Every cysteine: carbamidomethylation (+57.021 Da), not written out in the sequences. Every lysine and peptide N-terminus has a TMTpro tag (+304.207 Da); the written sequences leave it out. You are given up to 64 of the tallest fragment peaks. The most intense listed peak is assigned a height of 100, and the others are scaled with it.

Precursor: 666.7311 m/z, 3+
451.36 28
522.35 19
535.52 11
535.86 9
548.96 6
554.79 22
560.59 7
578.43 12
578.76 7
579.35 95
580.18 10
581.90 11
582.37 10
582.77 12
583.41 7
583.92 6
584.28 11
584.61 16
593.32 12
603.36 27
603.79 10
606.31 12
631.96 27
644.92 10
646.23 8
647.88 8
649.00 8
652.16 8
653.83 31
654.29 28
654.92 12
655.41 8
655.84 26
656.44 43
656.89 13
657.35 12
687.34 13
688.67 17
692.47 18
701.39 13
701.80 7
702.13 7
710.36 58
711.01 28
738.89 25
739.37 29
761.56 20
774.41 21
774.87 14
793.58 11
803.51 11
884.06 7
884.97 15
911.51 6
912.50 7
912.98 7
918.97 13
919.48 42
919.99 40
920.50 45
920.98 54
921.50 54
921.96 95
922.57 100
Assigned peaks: y1 = 451.36, y2 = 522.35, y3 = 579.35, y3 iso1 = 580.18, b9++ = 603.36, b10++ = 653.83, y4 or y11++ = 692.47, b11++ = 710.36, b12++ = 738.89, b13++ = 774.41, y5 = 793.58, b7 = 911.51
Call: GRPAPAGFFTLGAK (0.99)
Elemental formula: C81[13C]14H150N20[15N]4O22
Precursor error: +0.4 ppm
Explained intensity: 25%
Bond coverage: 6 of 13
Species: Streptomyces formicae
Measured neutral mass: 1997.171 Da
Residues the ladder does not order: G1-G7

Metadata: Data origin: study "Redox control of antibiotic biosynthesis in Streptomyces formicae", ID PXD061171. Species of origin: Streptomyces formicae. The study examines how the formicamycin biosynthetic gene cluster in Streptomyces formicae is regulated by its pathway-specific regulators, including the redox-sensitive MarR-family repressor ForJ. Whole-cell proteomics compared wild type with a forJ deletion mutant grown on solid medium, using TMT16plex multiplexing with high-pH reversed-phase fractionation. Experimental condition: material: whole-cell biomass; medium: SFM agar; time: 5 days growth. The protease here was trypsin. Recorded with CID fragmentation (instrument: Orbitrap Eclipse). Fragments were measured at unit resolution, so match them within 0.5 m/z.